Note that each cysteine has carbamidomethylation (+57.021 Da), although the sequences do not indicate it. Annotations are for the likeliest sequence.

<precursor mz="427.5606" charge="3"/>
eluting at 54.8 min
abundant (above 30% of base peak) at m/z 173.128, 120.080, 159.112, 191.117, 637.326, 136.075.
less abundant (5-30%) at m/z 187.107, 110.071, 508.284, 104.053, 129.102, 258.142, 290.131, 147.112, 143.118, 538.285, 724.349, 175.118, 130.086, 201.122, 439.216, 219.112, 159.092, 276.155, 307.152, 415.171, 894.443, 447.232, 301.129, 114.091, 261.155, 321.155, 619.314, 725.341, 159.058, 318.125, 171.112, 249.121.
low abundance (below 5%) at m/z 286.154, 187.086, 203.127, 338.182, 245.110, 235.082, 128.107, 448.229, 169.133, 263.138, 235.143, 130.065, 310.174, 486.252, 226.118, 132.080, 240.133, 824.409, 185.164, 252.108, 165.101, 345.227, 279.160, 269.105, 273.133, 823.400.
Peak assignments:
y1+	147.11
y2+	310.17
y3+	447.23
y6+	823.40
y7+	894.44
b2+	201.12
b9++	486.25
y1-H2O+	129.10
y1-NH3+	130.09
y7-NH3++	439.22
a2+	173.13
SVA-H2O internal	240.13
SVA internal	258.14
YNH internal	415.17
H immonium	110.07
Y immonium	136.08
Best hit: SLSVAVYNHYK
Assignment confidence: 0.99
Mods: none
Molecular formula: C59H89N15O17
Backbone bonds with an ion: 6 of 10
Observed mass: 1279.660 Da
Residues the ladder does not order: S1-L2, S3-V4, V6-N8

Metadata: The proteins underwent trypsin digestion. Instrument: Q Exactive, HCD.